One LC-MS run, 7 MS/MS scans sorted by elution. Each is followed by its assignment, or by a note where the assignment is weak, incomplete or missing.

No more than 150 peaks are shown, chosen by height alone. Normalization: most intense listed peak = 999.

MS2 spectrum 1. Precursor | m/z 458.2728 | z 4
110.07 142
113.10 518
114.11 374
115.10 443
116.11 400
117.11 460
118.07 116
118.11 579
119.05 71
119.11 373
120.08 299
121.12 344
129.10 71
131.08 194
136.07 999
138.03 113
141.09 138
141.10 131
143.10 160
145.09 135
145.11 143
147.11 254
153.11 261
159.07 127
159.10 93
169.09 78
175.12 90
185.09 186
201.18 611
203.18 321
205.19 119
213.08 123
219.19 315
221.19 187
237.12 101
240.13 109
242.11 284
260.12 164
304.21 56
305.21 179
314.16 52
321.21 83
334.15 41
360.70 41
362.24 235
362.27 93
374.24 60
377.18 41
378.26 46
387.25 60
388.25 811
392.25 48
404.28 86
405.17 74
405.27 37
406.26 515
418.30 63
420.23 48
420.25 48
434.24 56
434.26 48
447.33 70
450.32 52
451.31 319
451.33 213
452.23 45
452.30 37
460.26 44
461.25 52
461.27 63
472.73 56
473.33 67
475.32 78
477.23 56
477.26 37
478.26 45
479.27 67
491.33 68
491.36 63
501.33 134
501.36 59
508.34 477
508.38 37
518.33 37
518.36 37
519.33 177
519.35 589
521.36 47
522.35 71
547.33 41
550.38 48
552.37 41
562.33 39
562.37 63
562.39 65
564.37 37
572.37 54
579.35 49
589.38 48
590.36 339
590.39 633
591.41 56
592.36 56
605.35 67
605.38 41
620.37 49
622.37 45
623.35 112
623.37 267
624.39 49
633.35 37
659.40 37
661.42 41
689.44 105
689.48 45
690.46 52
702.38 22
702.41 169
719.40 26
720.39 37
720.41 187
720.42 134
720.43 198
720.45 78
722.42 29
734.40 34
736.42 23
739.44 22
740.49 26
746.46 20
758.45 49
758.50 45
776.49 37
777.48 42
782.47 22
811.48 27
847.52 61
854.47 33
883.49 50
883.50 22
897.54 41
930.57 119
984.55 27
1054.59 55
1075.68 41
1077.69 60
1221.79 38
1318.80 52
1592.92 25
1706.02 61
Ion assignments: no ion series assigned
Leading candidate: no reliable match

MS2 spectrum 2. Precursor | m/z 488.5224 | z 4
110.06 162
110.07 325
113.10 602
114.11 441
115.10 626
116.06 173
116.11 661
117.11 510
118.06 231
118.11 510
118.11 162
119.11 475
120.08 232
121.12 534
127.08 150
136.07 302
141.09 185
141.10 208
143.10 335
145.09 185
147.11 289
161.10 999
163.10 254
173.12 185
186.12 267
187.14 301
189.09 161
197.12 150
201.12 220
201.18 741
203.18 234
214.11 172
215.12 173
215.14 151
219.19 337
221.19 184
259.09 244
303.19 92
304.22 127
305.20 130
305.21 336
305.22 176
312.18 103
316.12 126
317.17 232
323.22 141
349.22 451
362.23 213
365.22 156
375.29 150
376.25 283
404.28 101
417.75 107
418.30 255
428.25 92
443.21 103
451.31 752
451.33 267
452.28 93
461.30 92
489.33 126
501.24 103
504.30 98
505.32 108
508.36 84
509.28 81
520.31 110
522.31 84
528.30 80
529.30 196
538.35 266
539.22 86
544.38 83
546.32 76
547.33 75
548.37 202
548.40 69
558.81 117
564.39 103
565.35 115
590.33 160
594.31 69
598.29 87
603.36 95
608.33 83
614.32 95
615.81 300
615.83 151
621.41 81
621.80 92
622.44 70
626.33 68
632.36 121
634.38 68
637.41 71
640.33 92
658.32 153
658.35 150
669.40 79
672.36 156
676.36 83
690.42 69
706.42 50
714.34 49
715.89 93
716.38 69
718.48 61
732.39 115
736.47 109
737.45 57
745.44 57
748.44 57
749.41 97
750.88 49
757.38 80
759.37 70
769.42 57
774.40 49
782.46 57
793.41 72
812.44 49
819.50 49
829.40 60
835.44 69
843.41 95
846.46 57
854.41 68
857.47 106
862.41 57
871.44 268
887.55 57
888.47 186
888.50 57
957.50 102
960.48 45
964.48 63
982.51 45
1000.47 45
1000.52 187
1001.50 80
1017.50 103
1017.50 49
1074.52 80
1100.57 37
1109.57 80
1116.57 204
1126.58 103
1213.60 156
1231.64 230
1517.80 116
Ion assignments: no ion series assigned
Leading candidate: unknown

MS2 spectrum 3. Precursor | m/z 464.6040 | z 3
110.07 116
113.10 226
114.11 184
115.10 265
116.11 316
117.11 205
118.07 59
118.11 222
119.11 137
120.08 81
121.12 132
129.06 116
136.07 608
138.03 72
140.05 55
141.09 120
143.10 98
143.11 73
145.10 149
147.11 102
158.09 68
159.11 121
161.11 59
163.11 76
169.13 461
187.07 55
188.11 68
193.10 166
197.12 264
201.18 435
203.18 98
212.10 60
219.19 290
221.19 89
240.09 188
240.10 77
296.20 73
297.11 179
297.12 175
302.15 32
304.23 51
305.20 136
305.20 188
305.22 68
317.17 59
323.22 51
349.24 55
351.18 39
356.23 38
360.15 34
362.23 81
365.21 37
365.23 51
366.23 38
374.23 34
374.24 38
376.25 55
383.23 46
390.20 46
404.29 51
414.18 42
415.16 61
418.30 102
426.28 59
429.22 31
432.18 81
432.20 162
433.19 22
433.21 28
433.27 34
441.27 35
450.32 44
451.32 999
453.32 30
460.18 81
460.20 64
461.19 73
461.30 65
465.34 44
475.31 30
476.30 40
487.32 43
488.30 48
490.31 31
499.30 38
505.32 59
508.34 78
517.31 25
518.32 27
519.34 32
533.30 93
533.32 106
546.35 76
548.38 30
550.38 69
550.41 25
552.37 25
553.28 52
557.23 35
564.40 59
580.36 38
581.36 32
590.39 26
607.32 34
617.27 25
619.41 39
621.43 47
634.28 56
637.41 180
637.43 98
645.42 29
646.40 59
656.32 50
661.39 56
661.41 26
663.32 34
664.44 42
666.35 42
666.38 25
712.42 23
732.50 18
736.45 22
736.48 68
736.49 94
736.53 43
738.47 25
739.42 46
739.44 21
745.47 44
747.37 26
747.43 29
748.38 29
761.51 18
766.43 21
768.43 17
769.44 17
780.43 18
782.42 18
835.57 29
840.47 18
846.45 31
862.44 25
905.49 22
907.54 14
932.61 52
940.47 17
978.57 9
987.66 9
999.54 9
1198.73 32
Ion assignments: no ion series assigned
Leading candidate: unassigned

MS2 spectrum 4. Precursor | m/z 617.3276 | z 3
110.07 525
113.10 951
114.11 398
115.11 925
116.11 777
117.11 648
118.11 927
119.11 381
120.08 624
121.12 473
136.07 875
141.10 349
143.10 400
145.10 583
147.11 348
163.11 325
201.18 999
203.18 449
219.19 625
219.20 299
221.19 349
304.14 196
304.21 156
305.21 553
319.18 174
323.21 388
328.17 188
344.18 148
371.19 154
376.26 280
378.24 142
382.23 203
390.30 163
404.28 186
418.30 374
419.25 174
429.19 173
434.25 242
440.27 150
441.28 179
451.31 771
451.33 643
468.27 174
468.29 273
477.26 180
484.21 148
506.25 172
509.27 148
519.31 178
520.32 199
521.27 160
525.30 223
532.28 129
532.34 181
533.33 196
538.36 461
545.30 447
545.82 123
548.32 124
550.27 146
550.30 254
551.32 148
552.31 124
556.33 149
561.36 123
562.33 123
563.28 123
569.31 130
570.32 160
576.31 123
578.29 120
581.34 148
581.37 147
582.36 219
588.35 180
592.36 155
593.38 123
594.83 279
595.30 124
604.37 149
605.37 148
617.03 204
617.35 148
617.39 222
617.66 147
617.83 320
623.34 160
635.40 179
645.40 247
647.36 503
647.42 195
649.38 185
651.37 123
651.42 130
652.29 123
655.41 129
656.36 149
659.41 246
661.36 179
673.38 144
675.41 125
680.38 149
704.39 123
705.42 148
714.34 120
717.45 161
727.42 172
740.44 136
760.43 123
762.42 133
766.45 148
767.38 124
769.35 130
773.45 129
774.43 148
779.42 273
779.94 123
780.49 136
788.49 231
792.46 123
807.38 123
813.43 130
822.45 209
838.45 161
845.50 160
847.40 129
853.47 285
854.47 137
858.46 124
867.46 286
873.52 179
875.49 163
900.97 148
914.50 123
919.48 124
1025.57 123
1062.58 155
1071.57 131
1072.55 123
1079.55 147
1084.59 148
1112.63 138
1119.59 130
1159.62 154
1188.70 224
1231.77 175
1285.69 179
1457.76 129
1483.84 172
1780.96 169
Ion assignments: no ion series assigned
Leading candidate: unidentified

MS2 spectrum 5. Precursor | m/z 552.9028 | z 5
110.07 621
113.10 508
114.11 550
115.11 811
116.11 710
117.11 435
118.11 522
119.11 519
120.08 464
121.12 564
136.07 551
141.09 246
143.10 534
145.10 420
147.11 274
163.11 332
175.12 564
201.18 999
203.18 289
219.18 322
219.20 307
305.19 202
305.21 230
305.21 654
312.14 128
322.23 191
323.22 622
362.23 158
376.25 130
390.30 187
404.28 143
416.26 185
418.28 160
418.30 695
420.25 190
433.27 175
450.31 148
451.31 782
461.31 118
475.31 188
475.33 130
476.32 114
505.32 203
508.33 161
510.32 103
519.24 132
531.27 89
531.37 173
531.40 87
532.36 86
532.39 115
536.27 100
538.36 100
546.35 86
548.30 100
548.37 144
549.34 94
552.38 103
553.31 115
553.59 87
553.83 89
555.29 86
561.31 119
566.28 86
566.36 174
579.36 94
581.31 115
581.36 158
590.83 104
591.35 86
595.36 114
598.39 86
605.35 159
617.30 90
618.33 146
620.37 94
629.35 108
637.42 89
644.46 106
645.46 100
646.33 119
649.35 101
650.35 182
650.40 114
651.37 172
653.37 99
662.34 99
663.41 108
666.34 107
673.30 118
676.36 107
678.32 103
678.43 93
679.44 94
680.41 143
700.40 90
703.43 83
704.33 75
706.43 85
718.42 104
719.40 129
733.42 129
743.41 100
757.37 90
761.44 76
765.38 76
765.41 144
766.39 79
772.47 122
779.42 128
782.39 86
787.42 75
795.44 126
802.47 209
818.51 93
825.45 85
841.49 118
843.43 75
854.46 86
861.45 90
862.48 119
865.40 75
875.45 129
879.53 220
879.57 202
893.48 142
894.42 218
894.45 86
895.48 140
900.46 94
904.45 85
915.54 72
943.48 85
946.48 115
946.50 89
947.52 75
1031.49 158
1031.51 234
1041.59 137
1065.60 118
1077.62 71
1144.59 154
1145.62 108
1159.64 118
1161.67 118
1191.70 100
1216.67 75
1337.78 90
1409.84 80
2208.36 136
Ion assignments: no ion series assigned
Leading candidate: not identified

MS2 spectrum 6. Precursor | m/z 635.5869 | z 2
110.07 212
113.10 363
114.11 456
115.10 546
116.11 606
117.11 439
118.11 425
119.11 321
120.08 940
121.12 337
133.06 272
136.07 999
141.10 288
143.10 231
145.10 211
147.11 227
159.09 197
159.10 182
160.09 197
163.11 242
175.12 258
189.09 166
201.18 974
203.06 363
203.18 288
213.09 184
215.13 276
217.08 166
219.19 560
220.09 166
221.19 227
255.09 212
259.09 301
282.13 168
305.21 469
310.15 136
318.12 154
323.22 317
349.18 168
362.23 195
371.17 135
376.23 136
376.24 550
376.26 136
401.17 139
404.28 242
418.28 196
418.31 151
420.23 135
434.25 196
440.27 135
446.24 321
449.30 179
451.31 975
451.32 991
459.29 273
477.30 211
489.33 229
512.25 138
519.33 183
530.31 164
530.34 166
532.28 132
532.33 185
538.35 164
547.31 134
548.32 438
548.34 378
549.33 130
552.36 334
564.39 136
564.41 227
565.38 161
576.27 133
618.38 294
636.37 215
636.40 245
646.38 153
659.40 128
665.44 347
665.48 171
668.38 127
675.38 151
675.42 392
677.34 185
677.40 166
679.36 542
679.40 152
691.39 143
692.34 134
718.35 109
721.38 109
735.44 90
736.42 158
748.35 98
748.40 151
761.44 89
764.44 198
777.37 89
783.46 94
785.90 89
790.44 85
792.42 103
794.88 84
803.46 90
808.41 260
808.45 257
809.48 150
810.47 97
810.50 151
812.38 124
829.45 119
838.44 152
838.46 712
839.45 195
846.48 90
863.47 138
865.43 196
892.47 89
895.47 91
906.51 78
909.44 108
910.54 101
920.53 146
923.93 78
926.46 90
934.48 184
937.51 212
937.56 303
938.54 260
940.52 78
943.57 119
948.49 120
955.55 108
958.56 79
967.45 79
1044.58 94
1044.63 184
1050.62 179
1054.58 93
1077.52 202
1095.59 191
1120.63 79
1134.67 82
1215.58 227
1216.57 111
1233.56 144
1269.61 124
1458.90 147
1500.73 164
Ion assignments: no ion series assigned
Leading candidate: unassigned

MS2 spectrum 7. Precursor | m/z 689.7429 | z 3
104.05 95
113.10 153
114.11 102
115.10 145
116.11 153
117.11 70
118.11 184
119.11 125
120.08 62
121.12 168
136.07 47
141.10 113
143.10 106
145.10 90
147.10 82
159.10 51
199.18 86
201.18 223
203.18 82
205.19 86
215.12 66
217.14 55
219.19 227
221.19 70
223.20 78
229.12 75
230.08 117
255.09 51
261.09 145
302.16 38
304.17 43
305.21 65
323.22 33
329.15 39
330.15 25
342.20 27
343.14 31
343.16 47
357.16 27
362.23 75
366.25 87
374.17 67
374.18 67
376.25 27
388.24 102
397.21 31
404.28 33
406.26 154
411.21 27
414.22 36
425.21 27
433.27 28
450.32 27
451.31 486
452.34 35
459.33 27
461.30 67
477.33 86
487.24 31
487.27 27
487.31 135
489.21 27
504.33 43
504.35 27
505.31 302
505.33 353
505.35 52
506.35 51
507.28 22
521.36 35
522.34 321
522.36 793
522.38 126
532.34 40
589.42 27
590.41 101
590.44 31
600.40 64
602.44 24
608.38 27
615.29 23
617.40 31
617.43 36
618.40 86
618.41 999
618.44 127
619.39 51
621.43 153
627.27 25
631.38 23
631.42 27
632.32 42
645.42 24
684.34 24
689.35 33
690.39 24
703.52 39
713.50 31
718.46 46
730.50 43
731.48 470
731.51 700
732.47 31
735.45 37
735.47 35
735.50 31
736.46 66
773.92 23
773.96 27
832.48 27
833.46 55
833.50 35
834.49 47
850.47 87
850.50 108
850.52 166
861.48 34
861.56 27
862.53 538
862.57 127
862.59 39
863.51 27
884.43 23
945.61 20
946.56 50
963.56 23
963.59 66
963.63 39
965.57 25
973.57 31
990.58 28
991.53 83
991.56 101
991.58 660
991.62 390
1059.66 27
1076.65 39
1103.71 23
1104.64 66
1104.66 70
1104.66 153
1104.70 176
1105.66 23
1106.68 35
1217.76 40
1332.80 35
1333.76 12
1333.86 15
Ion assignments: 451.31 y(1) +K[iTRAQ8plex], 522.36 y(2) +A, 1104.70 y(7), 1332.80 y(9) +VE, 735.45 y(10)²⁺ +H, 832.48 y(12)²⁺ +GH, 404.28 b(1) +[iTRAQ8plex]-V, 461.30 b(2) +G, 834.49 b(5) +HHV, 505.33 y(2)-NH3, 618.41 y(3)-NH3, 608.38 y(8)-H2O²⁺, 113.10 reporter ion, 114.11 reporter ion, 115.10 reporter ion, 116.11 reporter ion, 117.11 reporter ion, 118.11 reporter ion, 119.11 reporter ion, 121.12 reporter ion
Leading candidate: [iTRAQ8plex]-VGHHVEALREIAK[iTRAQ8plex], probability 60%

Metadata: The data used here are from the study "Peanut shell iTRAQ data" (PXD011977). The sample was sourced from Arachis hypogaea. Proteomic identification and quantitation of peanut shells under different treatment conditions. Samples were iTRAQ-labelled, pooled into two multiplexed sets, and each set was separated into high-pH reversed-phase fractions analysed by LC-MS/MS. Sample details: run type: fraction series; material: shell; extract: high-pH reversed-phase peptide fraction; itraq channels: mixed treatment conditions. Digestion of the proteins employed trypsin. Note that the instrument was TripleTOF 5600.